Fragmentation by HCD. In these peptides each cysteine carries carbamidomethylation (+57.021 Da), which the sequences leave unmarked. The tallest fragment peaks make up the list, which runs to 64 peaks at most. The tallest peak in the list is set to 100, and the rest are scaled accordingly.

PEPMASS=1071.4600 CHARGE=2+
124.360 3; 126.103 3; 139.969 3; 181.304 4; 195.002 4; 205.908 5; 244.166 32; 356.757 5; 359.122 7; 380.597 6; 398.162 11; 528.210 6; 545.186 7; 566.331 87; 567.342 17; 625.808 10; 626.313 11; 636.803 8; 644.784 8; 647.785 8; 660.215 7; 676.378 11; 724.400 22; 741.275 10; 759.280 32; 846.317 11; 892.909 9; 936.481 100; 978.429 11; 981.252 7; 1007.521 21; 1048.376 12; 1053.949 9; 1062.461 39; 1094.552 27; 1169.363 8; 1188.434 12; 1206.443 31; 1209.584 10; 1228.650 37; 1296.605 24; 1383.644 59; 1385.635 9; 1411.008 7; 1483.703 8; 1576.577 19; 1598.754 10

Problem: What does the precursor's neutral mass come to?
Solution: Subtract 1.00728 from the m/z and multiply the result by 2: 2140.905 Da.

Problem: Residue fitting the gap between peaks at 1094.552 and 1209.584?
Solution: Measured gap 115.032 versus residue mass 115.027: a match to aspartate (D).

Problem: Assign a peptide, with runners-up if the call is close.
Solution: GEGDGEDVSSDSAPDSAPGPAPK
Probability correct: 0.99

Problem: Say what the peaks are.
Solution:
  244.17 y2
  566.33 y6
  724.40 y8
  936.48 y10
  1007.52 y11
  1094.55 y12
  1209.58 y13
  1296.61 y14
  1383.64 y15
  978.43 y21++
  359.12 b4
  545.19 b6
  660.22 b7
  759.28 b8
  846.32 b9
  1048.38 b11
  1206.44 b13
  1576.58 b17
  741.28 b8-H2O
  1188.43 b13-H2O
  1062.46 p-H2O++

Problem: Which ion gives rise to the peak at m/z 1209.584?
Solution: Identity of m/z 1209.584: y13 - the last 13 residues (DSAPDSAPGPAPK), charge 1+.

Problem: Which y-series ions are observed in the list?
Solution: y2, y6, y8, y10, y11, y12, y13, y14, y15 and y21.